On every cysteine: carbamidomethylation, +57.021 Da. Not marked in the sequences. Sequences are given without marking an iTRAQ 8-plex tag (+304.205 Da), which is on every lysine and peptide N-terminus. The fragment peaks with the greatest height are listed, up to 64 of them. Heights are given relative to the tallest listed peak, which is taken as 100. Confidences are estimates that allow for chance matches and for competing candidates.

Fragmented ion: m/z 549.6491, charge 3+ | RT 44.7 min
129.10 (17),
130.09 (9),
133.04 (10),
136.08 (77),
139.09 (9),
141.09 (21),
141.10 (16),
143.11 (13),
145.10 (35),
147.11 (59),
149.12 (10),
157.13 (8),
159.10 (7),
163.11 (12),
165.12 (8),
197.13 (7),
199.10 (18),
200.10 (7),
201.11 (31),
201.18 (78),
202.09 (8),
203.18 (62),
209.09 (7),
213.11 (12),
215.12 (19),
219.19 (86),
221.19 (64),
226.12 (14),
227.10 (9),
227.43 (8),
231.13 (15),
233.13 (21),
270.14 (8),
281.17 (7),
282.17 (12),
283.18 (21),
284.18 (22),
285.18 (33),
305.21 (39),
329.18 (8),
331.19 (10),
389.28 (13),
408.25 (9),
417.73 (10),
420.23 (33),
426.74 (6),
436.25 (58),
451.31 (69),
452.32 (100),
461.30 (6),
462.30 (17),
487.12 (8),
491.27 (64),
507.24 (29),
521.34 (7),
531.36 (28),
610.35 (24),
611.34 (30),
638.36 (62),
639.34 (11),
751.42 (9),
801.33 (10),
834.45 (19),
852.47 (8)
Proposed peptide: DAFITAICK
Estimated confidence: 99%
Modifications: only the fixed ones
Elemental formula: C60[13C]14H123N17[15N]2O20S
Theoretical neutral mass: 1645.9323 Da
Precursor error: -4.1 ppm
Intensity explained: 19%
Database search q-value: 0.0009
Observed mass: 1645.925 Da
Peak labels:
133.04 Imm-C(cam)
305.21 whole tag
420.23 b1+
451.31 y1+
491.27 b2+
610.35 a3+
611.34 y2+
751.42 b4+
834.45 b5-H2O+
852.47 b5+

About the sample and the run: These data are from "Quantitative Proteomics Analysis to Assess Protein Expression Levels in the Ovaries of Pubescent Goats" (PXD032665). This sample is of Capra hircus origin. Sample conditions: strain: Anhui white goat; material: ovary; itraq mix: prepubertal and pubertal ovaries. Protease used: trypsin. Instrument for these spectra: Q Exactive HF.